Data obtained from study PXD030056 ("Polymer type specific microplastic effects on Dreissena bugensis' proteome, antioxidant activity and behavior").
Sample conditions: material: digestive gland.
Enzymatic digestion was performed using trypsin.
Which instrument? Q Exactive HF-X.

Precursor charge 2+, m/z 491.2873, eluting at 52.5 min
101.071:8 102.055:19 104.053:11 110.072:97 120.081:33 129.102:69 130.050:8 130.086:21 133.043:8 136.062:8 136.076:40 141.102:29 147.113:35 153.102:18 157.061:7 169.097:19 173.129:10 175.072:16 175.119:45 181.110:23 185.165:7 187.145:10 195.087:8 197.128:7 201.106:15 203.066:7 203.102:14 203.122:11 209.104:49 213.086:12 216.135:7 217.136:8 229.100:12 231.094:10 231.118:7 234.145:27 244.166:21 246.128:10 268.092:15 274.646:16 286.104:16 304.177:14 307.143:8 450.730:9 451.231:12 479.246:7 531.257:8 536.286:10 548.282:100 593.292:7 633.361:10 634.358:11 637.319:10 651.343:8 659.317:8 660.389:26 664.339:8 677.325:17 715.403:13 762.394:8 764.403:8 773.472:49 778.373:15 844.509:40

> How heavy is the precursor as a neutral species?
Neutral mass: 980.560 Da; formula: (m/z − 1.00728) × 2.

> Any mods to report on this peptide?
No reportable modification.

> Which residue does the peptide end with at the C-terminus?
Arginine, symbol R.

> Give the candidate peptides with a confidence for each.
HAIPAVAFR - very strong, 98%

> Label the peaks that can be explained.
175.119 (y(1)); 773.472 (y(7)); 844.509 (y(8)); 209.104 (b(2)); 660.389 (b(7)); 304.177 (b(3)-H2O); 181.110 (a(2)); 110.072 (imm H); 120.081 (imm F)

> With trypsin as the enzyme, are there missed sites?
No, none.

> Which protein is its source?
Little elongation complex subunit 2 C-terminal domain-containing protein (DPMN_130219, A0A9D4H789, Dreissena polymorpha), residues 494 to 502 (other genes whose proteins hold it: 1).